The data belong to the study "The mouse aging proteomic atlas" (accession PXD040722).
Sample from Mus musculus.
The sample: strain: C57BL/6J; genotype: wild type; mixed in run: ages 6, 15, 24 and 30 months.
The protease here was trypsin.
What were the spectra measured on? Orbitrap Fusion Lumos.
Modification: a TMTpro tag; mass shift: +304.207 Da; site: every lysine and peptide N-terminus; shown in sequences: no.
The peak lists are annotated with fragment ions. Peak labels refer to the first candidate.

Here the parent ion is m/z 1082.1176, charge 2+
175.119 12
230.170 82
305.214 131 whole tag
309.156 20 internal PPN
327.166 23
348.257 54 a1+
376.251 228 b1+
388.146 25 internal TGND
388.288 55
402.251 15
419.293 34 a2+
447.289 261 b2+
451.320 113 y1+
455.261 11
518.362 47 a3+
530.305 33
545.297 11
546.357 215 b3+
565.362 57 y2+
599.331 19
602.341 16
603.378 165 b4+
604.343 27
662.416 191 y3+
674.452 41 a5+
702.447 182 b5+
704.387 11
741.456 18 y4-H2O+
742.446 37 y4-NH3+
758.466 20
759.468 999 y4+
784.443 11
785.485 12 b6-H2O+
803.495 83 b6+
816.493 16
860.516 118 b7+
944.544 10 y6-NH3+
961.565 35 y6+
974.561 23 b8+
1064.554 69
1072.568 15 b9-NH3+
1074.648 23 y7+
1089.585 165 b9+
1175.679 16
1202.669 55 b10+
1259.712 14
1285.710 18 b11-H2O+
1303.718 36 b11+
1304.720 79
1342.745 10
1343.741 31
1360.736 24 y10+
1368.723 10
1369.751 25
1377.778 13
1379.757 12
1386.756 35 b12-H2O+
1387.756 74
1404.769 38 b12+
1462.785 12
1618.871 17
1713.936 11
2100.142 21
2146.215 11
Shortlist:
1. AAVGVTGNDITTPPNK - 0.99
Modifications: only the fixed ones
Formula: C82[13C]14H161N21[15N]4O30
Matched intensity: 82%
Bond coverage: 15 of 15
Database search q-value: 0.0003
Neutral mass: 2162.221 Da
Order taken from the database: none